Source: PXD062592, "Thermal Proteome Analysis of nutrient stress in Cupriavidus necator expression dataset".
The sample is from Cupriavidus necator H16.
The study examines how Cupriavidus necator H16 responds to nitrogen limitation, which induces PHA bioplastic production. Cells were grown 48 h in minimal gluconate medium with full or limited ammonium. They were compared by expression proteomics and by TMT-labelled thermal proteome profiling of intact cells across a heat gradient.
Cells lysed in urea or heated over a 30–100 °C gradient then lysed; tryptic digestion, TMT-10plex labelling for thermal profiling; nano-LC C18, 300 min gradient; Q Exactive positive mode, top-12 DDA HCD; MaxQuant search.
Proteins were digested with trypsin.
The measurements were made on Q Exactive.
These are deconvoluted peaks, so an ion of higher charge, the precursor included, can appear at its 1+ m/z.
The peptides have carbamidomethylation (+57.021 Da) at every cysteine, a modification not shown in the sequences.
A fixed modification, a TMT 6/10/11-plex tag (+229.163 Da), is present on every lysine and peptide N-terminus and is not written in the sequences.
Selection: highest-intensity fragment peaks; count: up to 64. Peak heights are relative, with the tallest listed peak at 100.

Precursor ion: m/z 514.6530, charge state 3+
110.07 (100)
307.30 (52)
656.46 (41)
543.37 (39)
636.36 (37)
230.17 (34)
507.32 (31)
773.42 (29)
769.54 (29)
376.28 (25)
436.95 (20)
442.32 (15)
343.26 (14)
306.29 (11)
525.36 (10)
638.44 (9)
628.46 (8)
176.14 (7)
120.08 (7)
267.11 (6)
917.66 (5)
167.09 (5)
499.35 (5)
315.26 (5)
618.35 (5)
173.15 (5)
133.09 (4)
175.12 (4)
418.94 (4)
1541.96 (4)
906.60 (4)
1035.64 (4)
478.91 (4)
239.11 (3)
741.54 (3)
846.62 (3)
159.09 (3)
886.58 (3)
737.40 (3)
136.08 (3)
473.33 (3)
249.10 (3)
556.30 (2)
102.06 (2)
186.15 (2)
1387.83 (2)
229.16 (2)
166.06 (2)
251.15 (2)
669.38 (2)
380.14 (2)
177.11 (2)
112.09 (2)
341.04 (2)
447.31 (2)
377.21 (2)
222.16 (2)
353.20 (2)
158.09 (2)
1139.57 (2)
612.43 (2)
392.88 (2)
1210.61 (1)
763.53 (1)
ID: LVTLLHEMK - secure, 99%
Elemental formula: C65[13C]8H126N14[15N]2O17S
Monoisotopic mass: 1540.9417 Da
Share of listed intensity explained: 71%
Observed mass: 1540.937 Da
Peptide ends: one end was not made by the enzyme
Interpreted peaks:
376.28 → y1
507.32 → y2
636.36 → y3
773.42 → y4
343.26 → b1
442.32 → b2
543.37 → b3
656.46 → b4
769.54 → b5
906.60 → b6
1035.64 → b7
618.35 → y3-H2O
525.36 → b3-H2O
638.44 → b4-H2O
315.26 → a1
628.46 → a4
741.54 → a5
1541.96 → parent
239.11 → internal HE-CO
249.10 → internal HE-H2O
251.15 → internal LH
267.11 → internal HE
102.06 → imm(E)
110.07 → imm(H)
230.17 → intact tag